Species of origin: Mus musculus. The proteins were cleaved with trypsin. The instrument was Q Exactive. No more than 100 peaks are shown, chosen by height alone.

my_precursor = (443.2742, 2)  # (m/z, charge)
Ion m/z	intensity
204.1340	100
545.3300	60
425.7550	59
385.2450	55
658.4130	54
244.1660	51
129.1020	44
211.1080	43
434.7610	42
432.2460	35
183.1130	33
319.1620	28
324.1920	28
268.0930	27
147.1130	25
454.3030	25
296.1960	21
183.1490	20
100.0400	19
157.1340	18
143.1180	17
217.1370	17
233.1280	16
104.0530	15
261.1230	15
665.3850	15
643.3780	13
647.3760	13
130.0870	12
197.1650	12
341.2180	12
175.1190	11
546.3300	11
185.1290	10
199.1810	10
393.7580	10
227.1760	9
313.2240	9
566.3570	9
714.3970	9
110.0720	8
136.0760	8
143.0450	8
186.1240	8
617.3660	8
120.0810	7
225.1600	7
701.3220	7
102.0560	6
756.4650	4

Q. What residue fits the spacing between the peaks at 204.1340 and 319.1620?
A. The step is 115.0280; aspartate (D) has residue mass 115.0269 and matches it.

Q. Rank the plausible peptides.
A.
1. VQILIDGK (near certain, 98%)

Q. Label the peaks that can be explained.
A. 129.1020 y1-H2O, 130.0870 y1-NH3, 147.1130 y1, 186.1240 y2-H2O, 199.1810 int. IL-CO, 204.1340 y2, 211.1080 b2-NH3, 227.1760 int. IL, 313.2240 a3, 319.1620 y3, 324.1920 b3-NH3, 341.2180 b3, 432.2460 y4, 434.7610 precursor-NH3(2+), 454.3030 b4, 545.3300 y5, 546.3300 y5 isotope, 658.4130 y6, 665.3850 b6-NH3

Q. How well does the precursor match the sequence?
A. Calculation gives m/z 443.2738, hence an error of +0.8 ppm.

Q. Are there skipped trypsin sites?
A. No missed sites.